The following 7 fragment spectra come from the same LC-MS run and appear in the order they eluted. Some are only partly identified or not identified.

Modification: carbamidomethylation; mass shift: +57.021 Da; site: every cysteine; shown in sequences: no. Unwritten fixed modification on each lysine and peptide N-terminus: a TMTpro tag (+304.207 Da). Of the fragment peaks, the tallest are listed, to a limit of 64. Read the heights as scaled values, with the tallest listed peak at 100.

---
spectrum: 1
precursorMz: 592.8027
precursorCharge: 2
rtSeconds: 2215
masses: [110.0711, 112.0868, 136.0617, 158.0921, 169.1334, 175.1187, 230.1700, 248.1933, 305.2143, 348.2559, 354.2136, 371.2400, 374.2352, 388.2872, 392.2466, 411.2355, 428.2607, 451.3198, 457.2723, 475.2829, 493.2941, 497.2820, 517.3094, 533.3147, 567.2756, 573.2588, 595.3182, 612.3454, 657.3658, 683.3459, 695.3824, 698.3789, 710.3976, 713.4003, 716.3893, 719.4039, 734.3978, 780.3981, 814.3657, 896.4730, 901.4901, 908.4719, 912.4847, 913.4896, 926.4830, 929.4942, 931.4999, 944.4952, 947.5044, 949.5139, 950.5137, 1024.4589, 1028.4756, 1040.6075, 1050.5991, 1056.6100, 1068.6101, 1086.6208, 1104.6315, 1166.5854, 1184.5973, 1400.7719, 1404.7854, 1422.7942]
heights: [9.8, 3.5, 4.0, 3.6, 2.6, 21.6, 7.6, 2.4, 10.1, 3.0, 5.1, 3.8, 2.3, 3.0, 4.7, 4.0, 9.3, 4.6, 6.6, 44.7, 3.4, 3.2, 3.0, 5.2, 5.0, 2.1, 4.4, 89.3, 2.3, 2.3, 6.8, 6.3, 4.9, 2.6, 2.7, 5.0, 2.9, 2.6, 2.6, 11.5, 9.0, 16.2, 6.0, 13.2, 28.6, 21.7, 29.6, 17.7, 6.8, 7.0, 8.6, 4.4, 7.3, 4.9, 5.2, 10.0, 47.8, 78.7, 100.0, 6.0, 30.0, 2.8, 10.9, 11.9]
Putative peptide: ST[Phospho]PSGPVR
Certainty: 98%
Ions assigned: 112.0868 immonium R-17; 158.0921 y_1-17; 175.1187 y_1; 305.2143 intact tag; 354.2136 y_3-17; 371.2400 y_3; 392.2466 b_1; 411.2355 y_4-17; 428.2607 y_4; 475.2829 b_2-98; 497.2820 y_5-18; 573.2588 b_2; 595.3182 y_6-17; 612.3454 y_6; 695.3824 y_7-98; 716.3893 b_5-98; 814.3657 b_5; 1184.5973 parent

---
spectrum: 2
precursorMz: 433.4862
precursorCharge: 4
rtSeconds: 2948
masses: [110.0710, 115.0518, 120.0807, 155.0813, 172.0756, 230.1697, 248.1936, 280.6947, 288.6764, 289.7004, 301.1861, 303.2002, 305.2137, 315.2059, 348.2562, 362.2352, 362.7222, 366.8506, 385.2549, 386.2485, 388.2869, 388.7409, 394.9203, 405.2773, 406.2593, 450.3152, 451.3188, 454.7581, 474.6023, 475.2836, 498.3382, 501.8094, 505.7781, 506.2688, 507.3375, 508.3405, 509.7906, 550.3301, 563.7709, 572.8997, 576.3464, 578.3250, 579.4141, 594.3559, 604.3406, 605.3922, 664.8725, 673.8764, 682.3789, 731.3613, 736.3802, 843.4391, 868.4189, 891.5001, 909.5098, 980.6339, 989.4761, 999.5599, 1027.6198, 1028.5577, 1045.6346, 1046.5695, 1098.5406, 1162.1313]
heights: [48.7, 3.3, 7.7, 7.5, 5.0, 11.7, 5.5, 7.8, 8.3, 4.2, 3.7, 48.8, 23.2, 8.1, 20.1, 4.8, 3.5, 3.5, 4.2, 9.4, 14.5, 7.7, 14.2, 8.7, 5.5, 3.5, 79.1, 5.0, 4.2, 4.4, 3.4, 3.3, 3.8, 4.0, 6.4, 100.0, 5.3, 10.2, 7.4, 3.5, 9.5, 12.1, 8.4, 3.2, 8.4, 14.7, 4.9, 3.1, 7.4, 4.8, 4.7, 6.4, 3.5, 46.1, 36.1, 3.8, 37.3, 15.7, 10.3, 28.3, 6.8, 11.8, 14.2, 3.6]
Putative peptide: VRS[Phospho]FDHPGK
Certainty: 99%
Ions assigned: 110.0710 immonium H; 120.0807 immonium F; 155.0813 internal PG; 280.6947 b_2^2+; 303.2002 y_3^2+; 305.2137 intact tag; 315.2059 b_3-98^2+; 388.7409 b_4-98^2+; 451.3188 y_1; 508.3405 y_2; 563.7709 b_6^2+; 605.3922 y_3; 891.5001 b_5-98; 989.4761 b_5; 1028.5577 b_6-98

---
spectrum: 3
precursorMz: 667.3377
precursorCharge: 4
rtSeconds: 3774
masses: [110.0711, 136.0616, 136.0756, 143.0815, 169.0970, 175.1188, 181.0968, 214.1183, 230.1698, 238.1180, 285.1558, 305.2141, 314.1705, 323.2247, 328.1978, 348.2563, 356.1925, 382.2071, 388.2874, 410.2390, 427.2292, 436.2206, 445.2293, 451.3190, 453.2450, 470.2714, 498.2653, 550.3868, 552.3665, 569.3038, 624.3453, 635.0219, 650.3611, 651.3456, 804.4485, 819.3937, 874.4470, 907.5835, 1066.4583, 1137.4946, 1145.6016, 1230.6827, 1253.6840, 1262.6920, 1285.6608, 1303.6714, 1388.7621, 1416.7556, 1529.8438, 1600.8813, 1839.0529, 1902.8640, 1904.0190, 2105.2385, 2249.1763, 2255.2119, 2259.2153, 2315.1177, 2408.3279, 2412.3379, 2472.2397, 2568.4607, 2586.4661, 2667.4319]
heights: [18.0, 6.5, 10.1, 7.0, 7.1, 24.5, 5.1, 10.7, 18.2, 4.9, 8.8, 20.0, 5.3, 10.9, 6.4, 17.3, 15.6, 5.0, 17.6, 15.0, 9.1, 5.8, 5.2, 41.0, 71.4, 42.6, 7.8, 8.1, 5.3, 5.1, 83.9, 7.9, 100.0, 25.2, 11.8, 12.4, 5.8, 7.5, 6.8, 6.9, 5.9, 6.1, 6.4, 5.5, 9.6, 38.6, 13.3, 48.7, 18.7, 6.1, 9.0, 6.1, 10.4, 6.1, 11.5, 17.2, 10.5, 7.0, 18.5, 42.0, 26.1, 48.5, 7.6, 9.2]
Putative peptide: MVRPNQDGTLIASCSNDQTVR
Certainty: 90%
Ions assigned: 175.1188 y_1; 305.2141 intact tag; 819.3937 y_7; 1066.4583 y_9; 1137.4946 y_10; 1145.6016 b_7; 1285.6608 b_9-18; 1303.6714 b_9; 1388.7621 a_10; 1416.7556 b_10; 1529.8438 b_11; 1600.8813 b_12

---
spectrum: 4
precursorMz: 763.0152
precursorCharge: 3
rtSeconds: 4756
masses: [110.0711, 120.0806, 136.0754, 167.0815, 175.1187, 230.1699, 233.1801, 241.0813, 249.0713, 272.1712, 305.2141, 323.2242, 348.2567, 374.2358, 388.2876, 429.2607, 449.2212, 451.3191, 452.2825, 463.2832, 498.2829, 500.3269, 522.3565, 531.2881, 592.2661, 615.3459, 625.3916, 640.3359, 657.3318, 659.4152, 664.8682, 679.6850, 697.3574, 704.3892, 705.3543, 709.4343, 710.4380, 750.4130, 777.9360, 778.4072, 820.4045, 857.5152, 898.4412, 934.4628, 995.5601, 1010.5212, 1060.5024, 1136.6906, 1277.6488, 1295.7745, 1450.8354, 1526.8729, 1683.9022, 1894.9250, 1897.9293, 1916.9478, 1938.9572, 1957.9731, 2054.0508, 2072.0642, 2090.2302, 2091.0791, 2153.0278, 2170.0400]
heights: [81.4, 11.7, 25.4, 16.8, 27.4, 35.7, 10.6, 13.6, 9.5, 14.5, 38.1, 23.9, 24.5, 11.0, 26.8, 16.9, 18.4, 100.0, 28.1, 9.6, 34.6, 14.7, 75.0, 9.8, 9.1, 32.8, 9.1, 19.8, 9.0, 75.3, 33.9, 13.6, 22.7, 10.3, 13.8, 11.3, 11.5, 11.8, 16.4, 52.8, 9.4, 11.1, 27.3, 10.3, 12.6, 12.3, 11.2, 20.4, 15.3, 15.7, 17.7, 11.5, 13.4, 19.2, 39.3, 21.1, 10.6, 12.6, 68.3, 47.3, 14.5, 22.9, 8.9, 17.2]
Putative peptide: FYYSS[Phospho]GSSS[Phospho]PTHAK
Certainty: 20%
Could also be: FYYSSGS[Phospho]SS[Phospho]PTHAK (prob. 15%); FYYSSGSS[Phospho]S[Phospho]PTHAK (prob. 15%); FYYS[Phospho]SGSSS[Phospho]PTHAK (prob. 10%)
The peaks do not settle the modification site.
Ions assigned for the leading candidate: 110.0711 immonium H; 120.0806 immonium F; 136.0754 immonium Y; 305.2141 intact tag; 429.2607 y_5^2+; 451.3191 y_1; 452.2825 b_1; 522.3565 y_2; 615.3459 b_2; 659.4152 y_3; 750.4130 a_3; 778.4072 b_3; 857.5152 y_5; 934.4628 b_5-98

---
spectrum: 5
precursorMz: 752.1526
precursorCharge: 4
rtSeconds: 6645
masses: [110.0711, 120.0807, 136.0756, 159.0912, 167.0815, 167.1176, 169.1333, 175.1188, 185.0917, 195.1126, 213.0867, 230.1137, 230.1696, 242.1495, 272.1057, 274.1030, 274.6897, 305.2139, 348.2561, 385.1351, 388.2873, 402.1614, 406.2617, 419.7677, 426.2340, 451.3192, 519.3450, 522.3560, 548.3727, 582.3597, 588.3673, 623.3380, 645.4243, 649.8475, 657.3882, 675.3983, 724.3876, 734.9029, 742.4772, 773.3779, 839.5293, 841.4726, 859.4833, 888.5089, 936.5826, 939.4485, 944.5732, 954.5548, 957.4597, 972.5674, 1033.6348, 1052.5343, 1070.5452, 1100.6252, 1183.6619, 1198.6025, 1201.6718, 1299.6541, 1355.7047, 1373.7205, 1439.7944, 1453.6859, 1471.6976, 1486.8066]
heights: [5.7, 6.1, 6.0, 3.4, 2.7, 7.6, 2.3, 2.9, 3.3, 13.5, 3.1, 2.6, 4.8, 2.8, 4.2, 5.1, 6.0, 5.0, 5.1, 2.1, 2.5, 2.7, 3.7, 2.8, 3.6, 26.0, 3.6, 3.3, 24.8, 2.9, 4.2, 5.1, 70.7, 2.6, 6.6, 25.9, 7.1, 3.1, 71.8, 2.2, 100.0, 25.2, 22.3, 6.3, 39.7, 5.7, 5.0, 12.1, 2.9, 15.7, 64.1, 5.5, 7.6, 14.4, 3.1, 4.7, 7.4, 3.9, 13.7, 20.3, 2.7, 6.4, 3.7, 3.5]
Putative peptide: TLSS[Phospho]PSLQTDGLMASVPPPPPPK
Certainty: 50%
Could also be: TLS[Phospho]SPSLQTDGLMASVPPPPPPK (prob. 45%)
The peaks do not settle the modification site.
Ions assigned for the leading candidate: 167.0815 internal PS-18; 167.1176 internal PP-28; 185.0917 internal PS; 195.1126 internal PP; 230.1137 internal QT; 242.1495 internal LQ; 274.1030 internal TDG; 274.6897 y_2^2+; 305.2139 intact tag; 402.1614 internal QTDG; 406.2617 b_1; 426.2340 internal PSLQ; 451.3192 y_1; 519.3450 b_2; 548.3727 y_2; 588.3673 b_3-18; 645.4243 y_3; 675.3983 b_4-98; 742.4772 y_4; 773.3779 b_4; 839.5293 y_5; 859.4833 b_6-98; 936.5826 y_6; 939.4485 b_6-18; 957.4597 b_6; 972.5674 b_7-98; 1033.6348 y_7; 1052.5343 b_7-18; 1070.5452 b_7; 1100.6252 b_8-98; 1198.6025 b_8; 1201.6718 b_9-98; 1299.6541 b_9; 1373.7205 b_11-98; 1453.6859 b_11-18; 1471.6976 b_11; 1486.8066 b_12-98

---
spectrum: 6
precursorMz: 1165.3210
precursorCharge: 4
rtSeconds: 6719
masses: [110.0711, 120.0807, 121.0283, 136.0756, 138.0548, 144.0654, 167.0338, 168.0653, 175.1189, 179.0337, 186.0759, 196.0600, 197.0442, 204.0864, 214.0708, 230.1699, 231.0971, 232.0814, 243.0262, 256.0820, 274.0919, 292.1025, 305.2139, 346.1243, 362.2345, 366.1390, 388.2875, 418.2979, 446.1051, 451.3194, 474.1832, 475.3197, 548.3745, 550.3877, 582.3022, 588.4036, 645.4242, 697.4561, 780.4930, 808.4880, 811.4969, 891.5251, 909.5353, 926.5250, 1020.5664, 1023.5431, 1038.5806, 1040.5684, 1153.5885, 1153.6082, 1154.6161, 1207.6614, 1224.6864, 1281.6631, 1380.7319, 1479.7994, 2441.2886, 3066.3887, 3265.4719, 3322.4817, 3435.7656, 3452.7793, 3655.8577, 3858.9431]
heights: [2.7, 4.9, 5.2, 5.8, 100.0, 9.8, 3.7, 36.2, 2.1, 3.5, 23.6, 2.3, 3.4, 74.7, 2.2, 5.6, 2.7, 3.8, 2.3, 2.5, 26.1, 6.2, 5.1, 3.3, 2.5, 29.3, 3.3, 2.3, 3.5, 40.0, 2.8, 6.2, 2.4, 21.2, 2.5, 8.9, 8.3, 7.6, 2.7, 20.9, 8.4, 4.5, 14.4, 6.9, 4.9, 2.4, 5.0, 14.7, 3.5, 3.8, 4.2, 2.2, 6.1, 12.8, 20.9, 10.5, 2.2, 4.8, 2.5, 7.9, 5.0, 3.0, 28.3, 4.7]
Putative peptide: GILGYTEDQVVSCDFNSNSHSSTFDAGAGIALNDNFVK
Certainty: 90%
Ions assigned: 110.0711 immonium H; 120.0807 immonium F; 136.0756 immonium Y; 305.2139 intact tag; 346.1243 internal TED; 362.2345 b_1; 451.3194 y_1; 474.1832 internal TEDQ; 475.3197 b_2; 550.3877 y_2; 588.4036 b_3; 645.4242 b_4; 697.4561 y_3; 780.4930 a_5; 808.4880 b_5; 811.4969 y_4; 891.5251 b_6-18; 909.5353 b_6; 926.5250 y_5; 1020.5664 b_7-18; 1023.5431 y_6-17; 1038.5806 b_7; 1040.5684 y_6; 1153.6082 b_8; 1154.6161 b_8 isotope; 1207.6614 y_8-17; 1224.6864 y_8; 1281.6631 b_9; 1380.7319 b_10; 1479.7994 b_11

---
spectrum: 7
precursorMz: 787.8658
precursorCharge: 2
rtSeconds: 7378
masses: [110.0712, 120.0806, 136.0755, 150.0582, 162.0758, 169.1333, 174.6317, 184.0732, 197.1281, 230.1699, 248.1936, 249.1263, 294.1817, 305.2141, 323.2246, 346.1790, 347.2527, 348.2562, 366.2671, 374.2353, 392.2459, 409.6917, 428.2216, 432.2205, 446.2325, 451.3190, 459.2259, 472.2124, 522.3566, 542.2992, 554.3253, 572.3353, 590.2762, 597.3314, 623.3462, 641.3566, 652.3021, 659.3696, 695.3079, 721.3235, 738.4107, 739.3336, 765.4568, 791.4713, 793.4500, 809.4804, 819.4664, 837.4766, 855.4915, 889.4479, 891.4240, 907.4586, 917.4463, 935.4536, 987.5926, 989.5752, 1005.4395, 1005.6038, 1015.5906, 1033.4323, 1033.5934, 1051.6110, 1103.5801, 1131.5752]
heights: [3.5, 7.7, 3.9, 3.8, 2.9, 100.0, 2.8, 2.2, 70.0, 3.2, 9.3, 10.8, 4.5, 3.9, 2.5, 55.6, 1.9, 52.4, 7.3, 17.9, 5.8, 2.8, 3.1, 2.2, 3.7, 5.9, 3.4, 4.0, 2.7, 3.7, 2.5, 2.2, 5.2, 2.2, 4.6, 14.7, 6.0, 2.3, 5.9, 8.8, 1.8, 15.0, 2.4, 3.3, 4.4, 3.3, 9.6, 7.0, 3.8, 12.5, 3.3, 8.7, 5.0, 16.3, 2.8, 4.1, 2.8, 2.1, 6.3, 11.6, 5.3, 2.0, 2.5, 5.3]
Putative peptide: S[Phospho]PTS[Phospho]PVPVPVM
Certainty: 90%
Ions assigned: 150.0582 y_1; 249.1263 y_2; 294.1817 internal PVP; 305.2141 intact tag; 346.1790 y_3; 472.2124 b_1; 542.2992 y_5; 572.3353 b_3-98; 652.3021 b_3-18; 739.3336 b_4-98; 935.4536 b_6-98; 1005.4395 a_6; 1033.4323 b_6; 1131.5752 b_8-98

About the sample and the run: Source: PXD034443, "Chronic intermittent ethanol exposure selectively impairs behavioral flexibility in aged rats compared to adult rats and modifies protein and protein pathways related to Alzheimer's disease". Species sampled: Rattus norvegicus. Sample conditions: material: hippocampus; time: aged (70 weeks old at start); extract: phosphopeptide enrichment; tmt mix: ethanol gavage and water gavage rats; fraction: 4. Protein cleavage by trypsin. The data come from Q Exactive HF.